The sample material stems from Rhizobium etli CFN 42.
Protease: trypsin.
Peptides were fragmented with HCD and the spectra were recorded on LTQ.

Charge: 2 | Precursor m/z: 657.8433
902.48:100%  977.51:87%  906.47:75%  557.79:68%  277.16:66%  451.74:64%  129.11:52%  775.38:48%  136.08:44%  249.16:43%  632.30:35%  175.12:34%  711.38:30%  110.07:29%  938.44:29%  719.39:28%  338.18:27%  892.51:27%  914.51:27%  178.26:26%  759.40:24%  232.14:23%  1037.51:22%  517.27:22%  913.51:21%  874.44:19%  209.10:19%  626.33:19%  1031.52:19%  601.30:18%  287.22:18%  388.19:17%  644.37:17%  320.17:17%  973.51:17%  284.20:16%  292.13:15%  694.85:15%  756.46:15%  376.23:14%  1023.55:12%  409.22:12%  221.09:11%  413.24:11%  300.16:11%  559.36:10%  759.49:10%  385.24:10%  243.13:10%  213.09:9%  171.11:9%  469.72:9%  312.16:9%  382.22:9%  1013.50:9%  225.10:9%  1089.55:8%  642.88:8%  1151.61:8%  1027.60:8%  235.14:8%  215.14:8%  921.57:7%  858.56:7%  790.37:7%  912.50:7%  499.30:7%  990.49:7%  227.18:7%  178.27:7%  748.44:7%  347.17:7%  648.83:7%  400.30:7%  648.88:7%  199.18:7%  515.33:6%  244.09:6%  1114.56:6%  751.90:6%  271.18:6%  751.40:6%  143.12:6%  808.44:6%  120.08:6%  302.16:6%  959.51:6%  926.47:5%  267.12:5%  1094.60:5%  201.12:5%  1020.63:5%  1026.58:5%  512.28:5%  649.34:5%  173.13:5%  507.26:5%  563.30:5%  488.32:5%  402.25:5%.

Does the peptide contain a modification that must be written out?
No, none.

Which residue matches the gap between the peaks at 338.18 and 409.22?
Gap: 71.04 | Match: alanine (A) | Residue mass: 71.04

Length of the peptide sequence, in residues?
Peptide length = 11 residues.

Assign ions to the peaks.
mz,ion
175.12,y1 +R
402.25,y3 +LN
515.33,y4 +L
644.37,y5 +E
759.40,y6 +D
906.47,y7 +F
977.51,y8 +A
1114.56,y9 +H
557.79,y9++
601.30,y10++ +S
201.12,b2 +LS
338.18,b3 +H
409.22,b4 +A
320.17,b3-H2O
173.13,a2
649.34,p-NH3++
110.07,imm H
120.08,imm F

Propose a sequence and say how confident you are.
LSHAFDELLNR (very strong, 99%)

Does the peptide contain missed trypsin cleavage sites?
It has none.

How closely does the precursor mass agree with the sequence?
Taking 657.8437 as the calculated m/z, the error equals -0.6 ppm.

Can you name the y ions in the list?
y1, y3, y4, y5, y6, y7, y8, y9 and y10.

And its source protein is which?
Citramalate synthase (leuA1, Q2KAB4), residues 276 to 286.